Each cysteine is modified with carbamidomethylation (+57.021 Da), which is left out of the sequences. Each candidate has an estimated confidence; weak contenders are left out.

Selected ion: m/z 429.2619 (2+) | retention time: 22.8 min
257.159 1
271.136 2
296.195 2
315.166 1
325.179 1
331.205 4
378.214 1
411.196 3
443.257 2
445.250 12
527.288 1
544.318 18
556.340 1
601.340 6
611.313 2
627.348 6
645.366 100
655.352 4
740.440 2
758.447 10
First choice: VITVNGVR (prob. 99%)
Mods: none | Mass error: -4.4 ppm | Share of listed intensity explained: 84% | Cleavages seen: 5 of 7 | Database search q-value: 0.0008 | From protein: Phosphomannomutase/phosphoglucomutase (CCNA_02347, A0A0H3CAF5) | Location: 435-442 | Protein's organism: Caulobacter vibrioides | Neutral mass: 856.509 Da | Order not shown by the fragments: G6-R8
Fragment annotation:
- y2-NH3+, 257.159
- b3-H2O+, 296.195
- TVN internal, 315.166
- y3+, 331.205
- y4+, 445.250
- y5-NH3+, 527.288
- y5+, 544.318
- y6+, 645.366
- y7-H2O+, 740.440
- y7+, 758.447

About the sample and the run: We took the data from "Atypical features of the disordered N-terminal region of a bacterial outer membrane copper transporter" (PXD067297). The sample was prepared from Caulobacter vibrioides NA1000. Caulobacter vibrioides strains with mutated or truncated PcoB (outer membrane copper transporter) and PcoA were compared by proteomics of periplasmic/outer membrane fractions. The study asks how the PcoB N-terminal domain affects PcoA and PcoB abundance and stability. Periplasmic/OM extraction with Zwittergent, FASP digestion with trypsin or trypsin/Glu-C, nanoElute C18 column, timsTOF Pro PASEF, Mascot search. Conditions of this sample: strain: NA1000; medium: PYE. The proteins underwent trypsin digestion. The peptides were measured on timsTOF Pro.